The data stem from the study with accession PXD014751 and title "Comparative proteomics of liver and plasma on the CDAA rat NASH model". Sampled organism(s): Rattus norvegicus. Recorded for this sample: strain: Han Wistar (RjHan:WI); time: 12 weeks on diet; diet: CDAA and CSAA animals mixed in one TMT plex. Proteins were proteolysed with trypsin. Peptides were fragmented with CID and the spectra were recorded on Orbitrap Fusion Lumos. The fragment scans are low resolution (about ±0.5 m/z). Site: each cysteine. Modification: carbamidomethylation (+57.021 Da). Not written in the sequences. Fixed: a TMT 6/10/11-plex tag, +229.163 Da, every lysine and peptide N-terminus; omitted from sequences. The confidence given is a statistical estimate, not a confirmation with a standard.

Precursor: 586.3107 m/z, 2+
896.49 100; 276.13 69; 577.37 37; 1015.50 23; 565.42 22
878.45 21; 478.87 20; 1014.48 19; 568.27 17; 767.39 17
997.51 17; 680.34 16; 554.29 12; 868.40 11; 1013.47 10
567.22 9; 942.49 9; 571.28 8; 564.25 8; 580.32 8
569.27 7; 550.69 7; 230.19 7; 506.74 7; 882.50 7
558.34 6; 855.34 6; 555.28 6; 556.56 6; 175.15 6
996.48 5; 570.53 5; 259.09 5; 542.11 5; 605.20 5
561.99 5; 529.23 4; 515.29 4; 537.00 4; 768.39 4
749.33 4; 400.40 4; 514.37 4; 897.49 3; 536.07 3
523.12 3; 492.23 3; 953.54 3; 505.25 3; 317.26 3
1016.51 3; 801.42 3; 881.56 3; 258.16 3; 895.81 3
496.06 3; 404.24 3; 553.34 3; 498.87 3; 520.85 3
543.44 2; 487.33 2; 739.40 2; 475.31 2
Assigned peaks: 175.15 y1, 276.13 y2, 492.23 y4, 605.20 y5, 855.34 y7, 317.26 b1, 404.24 b2, 567.22 b3, 680.34 b4, 767.39 b5, 896.49 b6, 997.51 b7, 258.16 y2-H2O, 259.09 y2-NH3, 749.33 b5-H2O, 878.45 b6-H2O, 739.40 a5, 868.40 a6, 577.37 parent-H2O^2+, 897.49 b6 iso1
Best candidate: SSYLSETR, 0.99
Mods: only the fixed ones
Chemical formula: C47[13C]4H83N12[15N]O18
Monoisotopic mass: 1170.6084 Da
Error: -1.3 ppm
Bond coverage: 7 of 7
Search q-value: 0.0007
From protein: Epiplakin 1 (Eppk1, A0A8I6AHY5)
Protein's organism: Rattus norvegicus
Measured neutral mass: 1170.607 Da
Order taken from the database: none